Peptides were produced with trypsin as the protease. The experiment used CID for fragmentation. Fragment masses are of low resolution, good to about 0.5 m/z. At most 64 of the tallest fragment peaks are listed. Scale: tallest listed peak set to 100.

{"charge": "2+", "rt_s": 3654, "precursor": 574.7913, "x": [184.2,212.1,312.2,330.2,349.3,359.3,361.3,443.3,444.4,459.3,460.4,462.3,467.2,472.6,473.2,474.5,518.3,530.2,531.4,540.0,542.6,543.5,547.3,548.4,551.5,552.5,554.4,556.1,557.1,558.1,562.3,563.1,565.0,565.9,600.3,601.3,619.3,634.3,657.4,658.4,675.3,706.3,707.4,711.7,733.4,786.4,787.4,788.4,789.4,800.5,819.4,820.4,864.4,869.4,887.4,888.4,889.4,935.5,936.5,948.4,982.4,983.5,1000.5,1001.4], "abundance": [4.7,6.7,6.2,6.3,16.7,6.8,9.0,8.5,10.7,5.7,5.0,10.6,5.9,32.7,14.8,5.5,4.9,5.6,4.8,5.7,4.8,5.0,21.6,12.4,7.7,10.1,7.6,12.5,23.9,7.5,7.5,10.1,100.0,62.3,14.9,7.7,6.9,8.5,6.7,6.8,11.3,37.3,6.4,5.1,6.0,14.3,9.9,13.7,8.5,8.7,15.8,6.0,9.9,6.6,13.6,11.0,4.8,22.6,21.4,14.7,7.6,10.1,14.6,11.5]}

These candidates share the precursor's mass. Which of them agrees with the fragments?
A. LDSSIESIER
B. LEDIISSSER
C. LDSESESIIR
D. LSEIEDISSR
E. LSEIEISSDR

D: LSEIEDISSR. The b and y ion matches total 2 for A, 2 for B, 2 for C, 11 for D and 7 for E.

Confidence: high, 99%
Fragment annotation:
706.3: y6
349.3: y3
819.4: y7
948.4: y8
887.4: b8
462.3: y4
800.5: b7
443.3: b4
554.4: b5-H2O
869.4: b8-H2O
707.4: y6+i
330.2: b3
312.2: b3-H2O
820.4: y7+i
518.3: y9^2